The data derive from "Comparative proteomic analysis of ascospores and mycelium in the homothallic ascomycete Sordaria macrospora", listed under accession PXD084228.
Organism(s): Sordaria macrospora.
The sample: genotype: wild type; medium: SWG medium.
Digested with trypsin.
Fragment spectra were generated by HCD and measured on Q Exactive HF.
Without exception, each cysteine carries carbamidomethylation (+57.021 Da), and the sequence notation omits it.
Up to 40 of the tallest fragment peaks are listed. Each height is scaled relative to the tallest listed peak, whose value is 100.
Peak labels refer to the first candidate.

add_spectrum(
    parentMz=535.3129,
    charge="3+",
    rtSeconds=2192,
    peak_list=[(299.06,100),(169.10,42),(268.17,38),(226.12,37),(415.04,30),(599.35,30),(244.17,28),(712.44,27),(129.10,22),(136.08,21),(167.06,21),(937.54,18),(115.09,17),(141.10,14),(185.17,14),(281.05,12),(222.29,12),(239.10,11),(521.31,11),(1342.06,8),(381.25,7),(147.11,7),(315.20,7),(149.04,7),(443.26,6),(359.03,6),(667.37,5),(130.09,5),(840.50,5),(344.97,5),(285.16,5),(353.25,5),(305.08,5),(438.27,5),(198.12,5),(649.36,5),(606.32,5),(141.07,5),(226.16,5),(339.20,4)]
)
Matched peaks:
129.10,y1-H2O
130.09,y1-NH3
141.10,a2
147.11,y1
169.10,b2
198.12,int(QP-CO)
226.12,int(QP)
226.16,y2-H2O
244.17,y2
268.17,b3
285.16,int(GVQ)
315.20,y3
339.20,int(PQL)
353.25,a4
381.25,b4
438.27,b5
443.26,y4
521.31,b6-H2O
599.35,y6
649.36,b7-H2O
667.37,b7
712.44,y7
840.50,y8
937.54,y9
Call: PAVIGTQPQLGVQAPK, probability 0.99
Modified residues: none; Share of listed intensity explained: 55%; Bonds covered: 12 of 15; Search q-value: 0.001; From protein: Branched-chain-amino-acid aminotransferase (SMACR_05595, A0A8S8ZEV9); Position in protein: 184-199; Residues whose order the peaks leave open: P1-A2, T6-Q7, G11-V12